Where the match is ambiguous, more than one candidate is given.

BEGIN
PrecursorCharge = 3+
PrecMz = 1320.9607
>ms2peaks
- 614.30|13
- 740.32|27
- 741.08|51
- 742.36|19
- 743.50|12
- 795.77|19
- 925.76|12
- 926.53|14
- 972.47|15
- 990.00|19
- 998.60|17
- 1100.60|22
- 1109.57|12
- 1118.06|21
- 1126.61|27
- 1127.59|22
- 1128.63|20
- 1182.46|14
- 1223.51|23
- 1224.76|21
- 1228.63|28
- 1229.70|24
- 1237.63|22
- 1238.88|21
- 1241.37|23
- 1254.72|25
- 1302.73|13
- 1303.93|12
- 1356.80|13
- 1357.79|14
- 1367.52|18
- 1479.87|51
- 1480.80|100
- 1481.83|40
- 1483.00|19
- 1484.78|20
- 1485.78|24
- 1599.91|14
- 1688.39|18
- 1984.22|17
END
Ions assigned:
- y5, 614.30
- y12++, 740.32
- y6, 742.36
- y6 13C, 743.50
- b8, 972.47
- y16++, 990.00
- y8, 998.60
- b9, 1100.60
- y9-NH3 or y18-NH3++, 1109.57
- y18++, 1118.06
- y9, 1126.61
- y9 13C, 1127.59
- y19++, 1182.46
- b10, 1228.63
- b10 13C, 1229.70
- y10-NH3, 1237.63
- y10, 1254.72
- b11, 1356.80
- y22++, 1367.52
- y12, 1479.87
- b12, 1484.78
- b12 13C, 1485.78
ID: FQALQQQQQQQQNQQQQN[Deamidated]QQPQQQQQQQQNPK
Assignment confidence: 20%
Other possibilities: FQALQQQQQQQQNQQQQNQQ[Deamidated]PQQQQQQQQNPK, 10%; FQALQQQQQQQQNQQQQNQ[Deamidated]QPQQQQQQQQNPK, 10%; FQALQQQQQQQQNQQQQNQQPQ[Deamidated]QQQQQQQNPK, 10%
Precursor neutral mass: 3959.860 Da

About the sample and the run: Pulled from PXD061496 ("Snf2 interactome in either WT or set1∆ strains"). Biological source: Saccharomyces cerevisiae. Conditions of this sample: material: Snf2-GFP affinity purification; extract: GFP nanobody pull-down, in-gel trypsin digest. Digestion enzyme: trypsin. Acquisition was done on Orbitrap Fusion. Fragment m/z values are accurate only to about 0.5.